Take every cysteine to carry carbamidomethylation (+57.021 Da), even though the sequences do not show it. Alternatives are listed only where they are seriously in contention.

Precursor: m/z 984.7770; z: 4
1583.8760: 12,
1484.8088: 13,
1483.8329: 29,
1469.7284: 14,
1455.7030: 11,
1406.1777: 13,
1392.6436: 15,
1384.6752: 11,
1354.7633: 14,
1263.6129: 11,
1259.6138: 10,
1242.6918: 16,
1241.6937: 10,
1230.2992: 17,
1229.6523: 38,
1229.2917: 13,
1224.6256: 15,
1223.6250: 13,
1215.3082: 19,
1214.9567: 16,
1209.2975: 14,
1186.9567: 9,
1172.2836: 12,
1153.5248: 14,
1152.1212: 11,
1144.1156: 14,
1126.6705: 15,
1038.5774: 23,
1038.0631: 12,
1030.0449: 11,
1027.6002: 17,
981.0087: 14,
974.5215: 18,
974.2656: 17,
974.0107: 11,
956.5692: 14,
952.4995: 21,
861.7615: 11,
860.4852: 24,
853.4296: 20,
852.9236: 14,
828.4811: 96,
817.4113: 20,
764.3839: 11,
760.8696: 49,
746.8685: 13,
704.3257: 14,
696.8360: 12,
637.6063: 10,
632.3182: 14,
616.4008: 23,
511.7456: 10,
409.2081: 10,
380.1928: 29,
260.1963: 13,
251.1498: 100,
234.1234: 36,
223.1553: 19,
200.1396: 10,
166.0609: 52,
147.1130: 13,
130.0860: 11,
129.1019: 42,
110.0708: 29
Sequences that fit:
* IHEEEVRELQEQLARQQ(deam)VHVELDVAKPDLTAALK (40%)
* IHEEEVRELQEQLARQ(deam)QVHVELDVAKPDLTAALK (40%)
* IHEEEVRELQEQLARQQVHVELDVAKPDLTAALK as its M+1 isotope (20%)
Protein match: Glial fibrillary acidic protein (GFAP, P14136)
Species: Homo sapiens
Precursor neutral mass: 3935.079 Da
Fragment matches (first sequence):
- y1, 147.1130
- y2, 260.1963
- y6, 616.4008
- y8, 828.4811
- y9, 956.5692
- y10, 1027.6002
- y11, 1126.6705
- y12, 1241.6937
- y14, 1483.8329
- y16^2, 860.4852
- y19^2, 1038.5774
- y21^2, 1152.1212
- b2, 251.1498
- b3, 380.1928
- b8^2, 511.7456
- b10, 1263.6129
- b10^2, 632.3182
- b11^2, 696.8360
- b12^2, 760.8696
- b13^2, 817.4113
- b14^2, 852.9236
- y1-H2O, 129.1019
- y1-NH3, 130.0860
- y19-NH3^2, 1030.0449
- a2, 223.1553
- int(AK), 200.1396
- immonium H, 110.0708
- b14^2 isotope, 853.4296

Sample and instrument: The sample analysed here came from Homo sapiens. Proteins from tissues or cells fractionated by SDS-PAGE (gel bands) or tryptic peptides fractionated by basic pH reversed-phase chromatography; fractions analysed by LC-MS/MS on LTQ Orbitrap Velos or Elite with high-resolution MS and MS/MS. Sample details: clinical group: histologically normal; time: adult; material: spinal cord; extract: basic reversed-phase peptide fractionation; method: basic reversed-phase fractionation, LTQ Orbitrap Elite; fraction: 15. Digestion: trypsin. Precursors were fragmented using HCD.